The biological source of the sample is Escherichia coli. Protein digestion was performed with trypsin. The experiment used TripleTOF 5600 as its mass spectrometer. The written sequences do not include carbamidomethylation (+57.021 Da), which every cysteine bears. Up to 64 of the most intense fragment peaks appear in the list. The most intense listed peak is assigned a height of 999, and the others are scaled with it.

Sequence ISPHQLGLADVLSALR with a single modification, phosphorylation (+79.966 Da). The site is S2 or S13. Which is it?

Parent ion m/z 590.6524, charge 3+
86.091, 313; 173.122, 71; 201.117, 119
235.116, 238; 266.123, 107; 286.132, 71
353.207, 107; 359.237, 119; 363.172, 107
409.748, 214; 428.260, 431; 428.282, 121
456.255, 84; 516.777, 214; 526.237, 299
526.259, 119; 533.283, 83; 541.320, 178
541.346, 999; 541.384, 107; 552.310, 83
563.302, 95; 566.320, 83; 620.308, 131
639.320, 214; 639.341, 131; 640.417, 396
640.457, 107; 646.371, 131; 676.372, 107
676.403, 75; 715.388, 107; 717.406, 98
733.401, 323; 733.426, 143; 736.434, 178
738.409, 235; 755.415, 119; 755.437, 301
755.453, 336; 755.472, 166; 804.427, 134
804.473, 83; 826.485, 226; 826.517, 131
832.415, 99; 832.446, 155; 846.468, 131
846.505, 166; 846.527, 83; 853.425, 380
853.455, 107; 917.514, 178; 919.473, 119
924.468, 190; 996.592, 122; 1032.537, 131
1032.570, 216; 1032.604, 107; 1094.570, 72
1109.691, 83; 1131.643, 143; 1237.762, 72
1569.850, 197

There is a fit between y4 at 526.237, b7 at 733.401 and y7 at 853.425 and S13, and none between y4 at 526.237, b7 at 733.401 and y7 at 853.425 and S2. The location is S13: ISPHQLGLADVLS(ph)ALR.

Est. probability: 99%
Assignments: y3 +ALR = 359.237 | y4 +S(ph) = 526.237 | y5 +L = 639.320 | y7 +DV = 853.425 | y8 +A = 924.468 | y10 +GL = 1094.570 | b5 = 563.302 | b6 +L = 676.372 | b7 +G = 733.401 | b8 +L = 846.468 | b9 +A = 917.514 | b10 +D = 1032.537 | b10++ = 516.777 | b11++ +V = 566.320 | y4-H3PO4 = 428.260 | y5-H3PO4 = 541.346 | y6-H3PO4 = 640.417 | y7-H3PO4 = 755.437 | y8-H3PO4 = 826.485 | y10-H3PO4 = 996.592 | y14-H3PO4++ = 736.434 | b7-H2O = 715.388 | int PH = 235.116 | int HQ = 266.123 | int PHQLG = 533.283